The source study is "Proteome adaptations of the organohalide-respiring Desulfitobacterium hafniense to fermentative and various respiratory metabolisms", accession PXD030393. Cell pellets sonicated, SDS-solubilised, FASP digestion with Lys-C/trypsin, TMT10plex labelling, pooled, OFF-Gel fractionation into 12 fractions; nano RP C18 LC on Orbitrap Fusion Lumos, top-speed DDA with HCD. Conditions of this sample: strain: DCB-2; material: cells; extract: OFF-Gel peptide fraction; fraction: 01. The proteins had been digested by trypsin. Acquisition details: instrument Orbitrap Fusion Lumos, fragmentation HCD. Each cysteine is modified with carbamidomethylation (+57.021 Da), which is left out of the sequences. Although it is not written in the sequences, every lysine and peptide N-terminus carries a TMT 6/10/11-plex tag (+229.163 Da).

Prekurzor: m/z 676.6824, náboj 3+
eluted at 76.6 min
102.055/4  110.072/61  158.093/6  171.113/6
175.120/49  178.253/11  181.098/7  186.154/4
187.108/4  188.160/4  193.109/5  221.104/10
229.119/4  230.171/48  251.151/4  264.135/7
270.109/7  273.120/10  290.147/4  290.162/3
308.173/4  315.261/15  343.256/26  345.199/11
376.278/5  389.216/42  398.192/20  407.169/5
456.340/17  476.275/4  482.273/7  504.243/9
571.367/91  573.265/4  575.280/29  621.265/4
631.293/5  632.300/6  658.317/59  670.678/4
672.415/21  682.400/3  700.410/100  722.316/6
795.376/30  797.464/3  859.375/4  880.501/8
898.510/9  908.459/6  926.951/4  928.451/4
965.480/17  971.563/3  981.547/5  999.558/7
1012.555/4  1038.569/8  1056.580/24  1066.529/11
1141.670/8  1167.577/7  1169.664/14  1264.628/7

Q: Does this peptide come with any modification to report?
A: Yes. Modification entry: oxidation on M11.

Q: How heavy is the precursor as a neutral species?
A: With 1.00728 as the proton mass, (m/z − 1.00728) × 3 = 2027.025 Da.

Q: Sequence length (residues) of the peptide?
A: It has 16 residues.

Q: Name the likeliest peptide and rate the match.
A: ILDEPTTGLHM[Oxidation]ADVDR
Match confidence: 99%
Lower-ranked matches: none found

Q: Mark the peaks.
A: 700.410 is b(4), 571.367 is b(3), 110.072 is imm H, 658.317 is y(6)-CH4SO, 175.120 is y(1), 230.171 is intact tag, 389.216 is y(3), 795.376 is y(7)-CH4SO, 575.280 is y(5), 343.256 is b(1), 1056.580 is b(8), 672.415 is a(4), 456.340 is b(2), 965.480 is y(9)-CH4SO, 315.261 is a(1), 1169.664 is b(9), 1066.529 is y(10)-CH4SO, 273.120 is y(2)-NH3, 504.243 is y(4), 898.510 is b(6), 1038.569 is b(8)-H2O, 1141.670 is a(9), 880.501 is b(6)-H2O, 999.558 is b(7), 1167.577 is y(11)-CH4SO, 1264.628 is y(12)-CH4SO, 171.113 is internal GL, 722.316 is y(6), 158.093 is y(1)-NH3, 908.459 is y(8)-CH4SO, 981.547 is b(7)-H2O, 290.147 is y(2), 308.173 is internal GLH, 859.375 is y(7), 251.151 is internal LH, 102.055 is imm E, 670.678 is precursor-H2O+++, 229.119 is internal LD, 971.563 is a(7), 682.400 is b(4)-H2O, 797.464 is b(5)

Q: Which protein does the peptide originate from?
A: UvrABC system protein A (uvrA, B8FYX7), residues 854 to 869.